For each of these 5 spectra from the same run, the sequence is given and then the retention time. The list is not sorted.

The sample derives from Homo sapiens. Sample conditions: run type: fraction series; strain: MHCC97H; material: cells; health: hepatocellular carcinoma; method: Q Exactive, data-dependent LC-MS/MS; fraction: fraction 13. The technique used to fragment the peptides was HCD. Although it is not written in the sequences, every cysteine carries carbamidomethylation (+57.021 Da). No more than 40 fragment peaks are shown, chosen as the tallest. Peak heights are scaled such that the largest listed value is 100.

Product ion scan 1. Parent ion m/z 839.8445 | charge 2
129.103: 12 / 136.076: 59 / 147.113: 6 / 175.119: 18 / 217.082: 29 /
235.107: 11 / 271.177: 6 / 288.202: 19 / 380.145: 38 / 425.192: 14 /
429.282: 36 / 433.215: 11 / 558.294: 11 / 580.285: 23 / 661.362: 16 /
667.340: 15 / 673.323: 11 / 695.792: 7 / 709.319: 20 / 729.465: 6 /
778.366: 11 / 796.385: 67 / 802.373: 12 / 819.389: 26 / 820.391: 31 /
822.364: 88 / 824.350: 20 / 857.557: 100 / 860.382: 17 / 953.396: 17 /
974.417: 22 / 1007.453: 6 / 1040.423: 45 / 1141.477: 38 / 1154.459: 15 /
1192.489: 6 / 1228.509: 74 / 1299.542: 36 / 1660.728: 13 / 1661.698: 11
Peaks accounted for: 175.12 -> y1, 433.22 -> y4, 580.29 -> y5, 709.32 -> y6, 824.35 -> y7, 953.40 -> y8, 1040.42 -> y9, 1141.48 -> y10, 1228.51 -> y11, 1299.54 -> y12, 217.08 -> b2, 380.15 -> b3, 235.11 -> int(YA), 136.08 -> immonium Y
What it could be:
- TDYASTSEDEFGSNR 0.99
RT: 21.2 min

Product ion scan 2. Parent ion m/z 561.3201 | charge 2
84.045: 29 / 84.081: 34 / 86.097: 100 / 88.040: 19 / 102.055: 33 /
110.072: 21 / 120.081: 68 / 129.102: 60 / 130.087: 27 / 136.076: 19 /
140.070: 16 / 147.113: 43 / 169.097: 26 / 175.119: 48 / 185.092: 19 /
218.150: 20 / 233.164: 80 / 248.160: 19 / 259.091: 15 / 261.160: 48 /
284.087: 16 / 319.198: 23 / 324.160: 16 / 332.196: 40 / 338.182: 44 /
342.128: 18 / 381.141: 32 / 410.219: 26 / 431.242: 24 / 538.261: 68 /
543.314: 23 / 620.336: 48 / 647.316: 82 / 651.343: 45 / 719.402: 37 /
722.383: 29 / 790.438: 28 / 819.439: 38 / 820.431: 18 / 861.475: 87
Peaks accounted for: 147.11 -> y1, 620.34 -> y5, 719.40 -> y6, 790.44 -> y7, 861.48 -> y8, 431.24 -> y8²⁺, 261.16 -> b2, 332.20 -> b3, 129.10 -> y1-H2O, 130.09 -> y1-NH3, 233.16 -> a2, 84.08 -> immonium K-NH3, 86.10 -> immonium L/I, 120.08 -> immonium F
What it could be:
- FLAAVTTN(+0.98)RK 0.99
RT: 18.7 min

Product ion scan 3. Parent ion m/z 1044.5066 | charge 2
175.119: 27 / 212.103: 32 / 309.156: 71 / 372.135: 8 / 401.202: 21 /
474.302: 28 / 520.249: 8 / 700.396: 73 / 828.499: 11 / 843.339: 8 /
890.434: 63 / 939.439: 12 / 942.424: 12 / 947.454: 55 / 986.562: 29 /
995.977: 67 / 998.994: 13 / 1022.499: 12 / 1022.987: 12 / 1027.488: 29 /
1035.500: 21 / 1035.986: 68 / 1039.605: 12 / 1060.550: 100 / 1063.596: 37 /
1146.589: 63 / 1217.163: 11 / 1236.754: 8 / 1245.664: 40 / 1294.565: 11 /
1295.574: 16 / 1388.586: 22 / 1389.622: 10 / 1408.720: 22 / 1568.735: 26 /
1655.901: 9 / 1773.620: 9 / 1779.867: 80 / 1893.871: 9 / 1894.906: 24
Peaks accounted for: 175.12 -> y1, 474.30 -> y4, 700.40 -> y6, 828.50 -> y7, 986.56 -> y9, 1146.59 -> y10, 1245.66 -> y11, 1408.72 -> y12, 1568.74 -> y13, 1779.87 -> y15, 890.43 -> y15²⁺, 1893.87 -> y16, 947.45 -> y16²⁺, 995.98 -> y17²⁺, 309.16 -> b3, 520.25 -> b5, 843.34 -> b7, 942.42 -> b8, 1388.59 -> b12, 1035.50 -> prec-H2O²⁺, 1035.99 -> prec-NH3²⁺, 212.10 -> int(PN), 372.14 -> int(PNC)
What it could be:
- PPNPNCYVCASKPEVTVR 0.99
RT: 23.6 min

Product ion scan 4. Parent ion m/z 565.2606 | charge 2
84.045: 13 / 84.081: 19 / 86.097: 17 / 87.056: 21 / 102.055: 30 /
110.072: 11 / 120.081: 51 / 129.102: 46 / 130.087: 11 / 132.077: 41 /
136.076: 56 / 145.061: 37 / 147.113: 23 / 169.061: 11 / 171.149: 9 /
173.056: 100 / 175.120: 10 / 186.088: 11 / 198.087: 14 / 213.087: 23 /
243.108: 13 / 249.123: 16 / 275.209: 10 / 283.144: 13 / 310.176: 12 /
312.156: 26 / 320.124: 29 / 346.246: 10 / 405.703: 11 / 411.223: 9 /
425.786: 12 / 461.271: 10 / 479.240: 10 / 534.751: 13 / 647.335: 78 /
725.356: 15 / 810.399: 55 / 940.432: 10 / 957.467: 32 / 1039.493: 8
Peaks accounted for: 147.11 -> y1, 275.21 -> y2, 346.25 -> y3, 461.27 -> y4, 647.34 -> y6, 810.40 -> y7, 405.70 -> y7²⁺, 957.47 -> y8, 479.24 -> y8²⁺, 173.06 -> b1, 320.12 -> b2, 129.10 -> y1-H2O, 130.09 -> y1-NH3, 940.43 -> y8-NH3, 145.06 -> a1, 84.05 -> immonium E-H2O, 84.08 -> immonium K-NH3, 102.06 -> immonium E, 120.08 -> immonium F, 136.08 -> immonium Y
What it could be:
- (+43.01)-EFYGEDAKK 0.99
RT: 18.9 min

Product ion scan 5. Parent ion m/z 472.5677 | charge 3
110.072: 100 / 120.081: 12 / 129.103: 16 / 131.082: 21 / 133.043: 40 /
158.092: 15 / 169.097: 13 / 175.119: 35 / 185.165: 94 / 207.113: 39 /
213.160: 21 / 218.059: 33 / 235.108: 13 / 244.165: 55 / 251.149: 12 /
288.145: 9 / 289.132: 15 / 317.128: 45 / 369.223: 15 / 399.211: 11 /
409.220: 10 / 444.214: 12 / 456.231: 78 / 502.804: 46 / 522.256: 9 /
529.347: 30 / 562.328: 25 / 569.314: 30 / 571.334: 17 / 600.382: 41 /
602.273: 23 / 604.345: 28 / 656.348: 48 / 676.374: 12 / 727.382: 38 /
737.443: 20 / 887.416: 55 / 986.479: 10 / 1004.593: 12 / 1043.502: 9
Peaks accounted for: 175.12 -> y1, 399.21 -> y3, 456.23 -> y4, 569.31 -> y5, 656.35 -> y6, 727.38 -> y7, 887.42 -> y8, 444.21 -> y8²⁺, 986.48 -> y9, 1043.50 -> y10, 522.26 -> y10²⁺, 602.27 -> y11²⁺, 213.16 -> b2, 158.09 -> y1-NH3, 185.17 -> a2, 218.06 -> int(CG), 317.13 -> int(VCG), 110.07 -> immonium H, 133.04 -> immonium C(cam)
What it could be:
- LVCGVCASLGSHR 0.99
RT: 20.7 min